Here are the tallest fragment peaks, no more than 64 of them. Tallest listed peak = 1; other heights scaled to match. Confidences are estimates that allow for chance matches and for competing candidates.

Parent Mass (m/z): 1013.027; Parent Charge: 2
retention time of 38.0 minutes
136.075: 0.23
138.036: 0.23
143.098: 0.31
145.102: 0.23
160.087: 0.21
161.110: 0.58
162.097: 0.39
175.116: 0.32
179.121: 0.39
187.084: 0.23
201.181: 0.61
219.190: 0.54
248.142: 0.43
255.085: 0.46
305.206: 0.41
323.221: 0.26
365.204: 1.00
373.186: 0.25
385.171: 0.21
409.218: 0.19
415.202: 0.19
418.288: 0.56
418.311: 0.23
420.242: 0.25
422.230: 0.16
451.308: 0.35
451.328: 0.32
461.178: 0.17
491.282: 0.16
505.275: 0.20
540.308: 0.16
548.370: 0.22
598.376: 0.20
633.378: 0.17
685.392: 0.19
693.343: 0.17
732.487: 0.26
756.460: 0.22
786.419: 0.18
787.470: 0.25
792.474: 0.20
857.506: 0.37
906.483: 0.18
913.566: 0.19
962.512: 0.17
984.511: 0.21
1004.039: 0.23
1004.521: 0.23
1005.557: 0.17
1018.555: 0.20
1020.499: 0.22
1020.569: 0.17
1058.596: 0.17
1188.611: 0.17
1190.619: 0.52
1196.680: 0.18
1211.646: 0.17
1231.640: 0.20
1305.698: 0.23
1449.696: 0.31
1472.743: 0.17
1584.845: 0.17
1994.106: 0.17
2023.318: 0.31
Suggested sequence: [iTRAQ8plex]-IGTGSDAVYATYIFSR (very strong)
PTMs: an iTRAQ 8-plex tag on the N-terminus
Molecular formula: C85[13C]7H141N22[15N]O28
Calculated monoisotopic mass: 2024.0522 Da
Explained intensity: 23%
Cleavages seen: 9 of 15
Marked peaks: 175.12 y1+ | 409.22 y3+ | 786.42 y6+ | 1020.50 y8+ | 1190.62 y10+ | 1449.70 y13+ | 418.29 b1+ | 633.38 b4+ | 906.48 b7+ | 1005.56 b8+ | 505.28 y4-NH3+ | 548.37 a3+ | 1004.04 p-H2O++ | 1004.52 p-NH3++ | 136.08 Y immonium

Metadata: Sample from Arachis hypogaea. Sample details: run type: fraction series; material: shell; extract: high-pH reversed-phase peptide fraction; itraq channels: mixed treatment conditions. The digesting enzyme was trypsin. The data come from TripleTOF 5600.